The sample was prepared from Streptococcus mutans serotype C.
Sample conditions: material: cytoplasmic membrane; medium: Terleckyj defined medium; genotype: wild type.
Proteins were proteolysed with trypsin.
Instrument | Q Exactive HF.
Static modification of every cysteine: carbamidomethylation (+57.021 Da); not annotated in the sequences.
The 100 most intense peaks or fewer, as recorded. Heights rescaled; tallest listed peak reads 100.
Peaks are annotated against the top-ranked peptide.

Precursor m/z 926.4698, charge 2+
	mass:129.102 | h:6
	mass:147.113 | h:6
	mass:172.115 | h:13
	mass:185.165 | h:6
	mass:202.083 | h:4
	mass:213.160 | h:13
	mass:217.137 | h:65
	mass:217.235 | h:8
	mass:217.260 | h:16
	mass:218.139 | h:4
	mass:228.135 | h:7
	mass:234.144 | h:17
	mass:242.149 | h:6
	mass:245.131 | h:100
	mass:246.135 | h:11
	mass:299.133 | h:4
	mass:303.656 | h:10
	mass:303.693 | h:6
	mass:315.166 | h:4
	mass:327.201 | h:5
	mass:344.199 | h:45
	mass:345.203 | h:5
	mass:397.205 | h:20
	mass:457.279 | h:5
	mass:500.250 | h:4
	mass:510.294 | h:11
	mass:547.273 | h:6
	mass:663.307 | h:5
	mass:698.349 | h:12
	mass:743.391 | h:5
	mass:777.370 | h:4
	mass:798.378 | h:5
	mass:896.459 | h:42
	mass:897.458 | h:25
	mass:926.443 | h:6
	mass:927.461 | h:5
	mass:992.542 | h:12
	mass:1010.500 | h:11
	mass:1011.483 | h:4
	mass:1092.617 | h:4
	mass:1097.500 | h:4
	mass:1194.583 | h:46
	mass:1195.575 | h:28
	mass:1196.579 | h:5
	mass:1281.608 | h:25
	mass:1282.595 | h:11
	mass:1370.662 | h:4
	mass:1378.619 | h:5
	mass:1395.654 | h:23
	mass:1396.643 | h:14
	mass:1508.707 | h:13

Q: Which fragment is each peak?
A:
147.113  y1
234.144  y2
397.205  y3
510.294  y4
698.349  y6
896.459  y8
1010.500  y9
1194.583  y11
1281.608  y12
1395.654  y13
245.131  b2
344.199  b3
457.279  b4
129.102  y1-H2O
1378.619  y13-NH3
217.137  a2
185.165  internal IV-CO
202.083  internal NS
213.160  internal IV
228.135  internal LN
299.133  internal NSP
315.166  internal LNS
327.201  internal VLN
500.250  internal PTGMI
218.139  a2 isotope
246.135  b2 isotope
345.203  b3 isotope
897.458  y8 isotope

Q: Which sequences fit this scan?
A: MIVLNSPSNPTGMIYSK
Confidence: almost certain
Next best: n/a

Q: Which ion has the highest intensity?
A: Peak at m/z 245.131, assigned b2: the first 2 residues (MI), charge 1+.